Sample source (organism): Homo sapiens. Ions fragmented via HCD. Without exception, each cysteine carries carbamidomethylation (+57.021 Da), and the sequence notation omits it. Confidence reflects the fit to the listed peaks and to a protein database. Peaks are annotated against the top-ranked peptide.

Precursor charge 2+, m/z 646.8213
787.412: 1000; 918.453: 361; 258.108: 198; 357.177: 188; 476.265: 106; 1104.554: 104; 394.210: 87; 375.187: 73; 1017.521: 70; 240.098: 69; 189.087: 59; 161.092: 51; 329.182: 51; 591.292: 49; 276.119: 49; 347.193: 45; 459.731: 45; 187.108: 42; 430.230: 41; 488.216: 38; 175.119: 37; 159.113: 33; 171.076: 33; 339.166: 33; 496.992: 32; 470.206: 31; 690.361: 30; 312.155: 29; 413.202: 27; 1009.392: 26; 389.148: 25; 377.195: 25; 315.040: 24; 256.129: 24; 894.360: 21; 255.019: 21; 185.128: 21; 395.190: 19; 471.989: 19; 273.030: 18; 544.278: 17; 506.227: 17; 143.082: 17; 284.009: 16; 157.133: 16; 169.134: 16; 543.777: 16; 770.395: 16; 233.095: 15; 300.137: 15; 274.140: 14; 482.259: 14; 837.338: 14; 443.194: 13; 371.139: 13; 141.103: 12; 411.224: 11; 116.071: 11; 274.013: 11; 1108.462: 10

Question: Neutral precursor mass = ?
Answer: First m/z − 1.00728, then × 2: 1291.628 Da.

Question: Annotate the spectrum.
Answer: y1 +R (175.119), y3 +AM (377.195), y4 +V (476.265), y5 +D (591.292), y6 +V (690.361), y7 +P (787.412), y7(2+) (394.210), y8 +M (918.453), y8(2+) (459.731), y9 +V (1017.521), y10 +S (1104.554), b2 +TS (189.087), b3 +S (276.119), b4 +V (375.187), b5 +M (506.227), y10-18(2+) (543.777), b2-18 (171.076), b3-18 (258.108), b4-18 (357.177), b5-18 (488.216), a2 (161.092), a4 (347.193), int SV-28 (159.113), int SV (187.108), int SSV-18 (256.129), int SSV (274.140), int PVD (312.155), int PVDV (411.224), int MPVD (443.194), int PVDVA (482.259), y10-18(2+)+i (544.278)

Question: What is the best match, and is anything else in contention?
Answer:
* TSSVMPVDVAMR [confident]

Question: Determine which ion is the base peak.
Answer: m/z 787.412 is y7: the last 7 residues (PVDVAMR), charge 1+.

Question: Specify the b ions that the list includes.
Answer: b2, b3, b4 and b5.

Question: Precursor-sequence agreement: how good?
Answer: Theoretical m/z 646.8205; mass error +1.2 ppm.